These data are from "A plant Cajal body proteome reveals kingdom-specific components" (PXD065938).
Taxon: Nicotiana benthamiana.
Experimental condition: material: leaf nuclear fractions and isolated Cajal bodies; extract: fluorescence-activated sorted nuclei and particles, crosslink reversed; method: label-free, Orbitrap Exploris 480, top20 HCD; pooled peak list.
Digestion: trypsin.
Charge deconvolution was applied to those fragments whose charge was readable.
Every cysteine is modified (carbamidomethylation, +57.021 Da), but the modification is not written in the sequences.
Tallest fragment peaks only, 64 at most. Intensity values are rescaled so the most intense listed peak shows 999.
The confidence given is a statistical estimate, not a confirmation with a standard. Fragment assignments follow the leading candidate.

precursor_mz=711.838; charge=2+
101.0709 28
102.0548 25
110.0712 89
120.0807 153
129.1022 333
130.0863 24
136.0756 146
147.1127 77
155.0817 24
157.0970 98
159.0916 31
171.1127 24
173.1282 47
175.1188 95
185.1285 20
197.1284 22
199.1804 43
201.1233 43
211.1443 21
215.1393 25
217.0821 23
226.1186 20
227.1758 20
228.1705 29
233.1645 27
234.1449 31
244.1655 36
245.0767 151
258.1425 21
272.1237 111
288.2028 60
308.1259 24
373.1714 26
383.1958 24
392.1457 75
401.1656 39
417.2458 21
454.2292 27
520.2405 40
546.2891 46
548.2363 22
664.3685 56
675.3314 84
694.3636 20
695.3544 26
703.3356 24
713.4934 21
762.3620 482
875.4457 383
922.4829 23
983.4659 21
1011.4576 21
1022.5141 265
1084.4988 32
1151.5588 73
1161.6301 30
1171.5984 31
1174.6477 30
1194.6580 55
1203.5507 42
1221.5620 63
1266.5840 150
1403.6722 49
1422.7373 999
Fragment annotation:
y1 +R: 175.1188
y2 +I: 288.2028
y3 +E: 417.2458
y4 +E: 546.2891
y5 +E: 675.3314
y6 +S: 762.3620
y7 +L: 875.4457
y8 +F: 1022.5141
y9 +E: 1151.5588
y10 +D: 1266.5840
b2 +GV: 157.0970
b3 +D: 272.1237
b4 +E: 401.1656
b5 +F: 548.2363
y6-NH3^2+: 373.1714
a2: 129.1022
a5: 520.2405
internal LS-CO: 173.1282
internal LS: 201.1233
internal SE: 217.0821
internal DE: 245.0767
internal DEF: 392.1457
imm E: 102.0548
imm F: 120.0807
Plausible peptides:
- GVDEFLSEEEIR	high, 99%
Mods: none
Chemical formula: C61H95N15O24
Calculated monoisotopic mass: 1421.6674 Da
Backbone bonds with an ion: 10 of 11
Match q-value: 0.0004